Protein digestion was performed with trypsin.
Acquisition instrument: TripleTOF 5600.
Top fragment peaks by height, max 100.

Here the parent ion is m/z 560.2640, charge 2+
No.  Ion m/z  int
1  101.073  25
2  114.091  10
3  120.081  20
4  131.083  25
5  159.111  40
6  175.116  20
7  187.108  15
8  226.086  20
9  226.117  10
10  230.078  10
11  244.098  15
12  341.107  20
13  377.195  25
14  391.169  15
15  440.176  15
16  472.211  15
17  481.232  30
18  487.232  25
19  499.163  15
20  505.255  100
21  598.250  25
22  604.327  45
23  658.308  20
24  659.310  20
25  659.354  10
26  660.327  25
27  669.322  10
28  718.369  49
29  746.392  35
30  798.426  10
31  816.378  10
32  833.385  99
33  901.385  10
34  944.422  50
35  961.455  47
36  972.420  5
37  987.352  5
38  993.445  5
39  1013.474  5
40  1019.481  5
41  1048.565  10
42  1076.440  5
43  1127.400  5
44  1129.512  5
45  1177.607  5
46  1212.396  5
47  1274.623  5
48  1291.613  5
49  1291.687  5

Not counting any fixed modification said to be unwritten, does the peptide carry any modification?
The answer is no.

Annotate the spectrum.
* 175.116 = y1 +R
* 377.195 = y3 +CV
* 505.255 = y4 +Q
* 604.327 = y5 +V
* 718.369 = y6 +N
* 833.385 = y7 +D
* 961.455 = y8 +Q
* 481.232 = y8(2+)
* 816.378 = y7-NH3
* 944.422 = y8-NH3
* 598.250 = b6-NH3
* 131.083 = a2
* 230.078 = internal-DN
* 101.073 = imm. Q

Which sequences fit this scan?
  SAQDNVQCVR (0.99)

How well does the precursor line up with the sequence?
m/z calculated: 560.2642. Resulting error: -0.4 ppm.

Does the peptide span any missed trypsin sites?
No, none.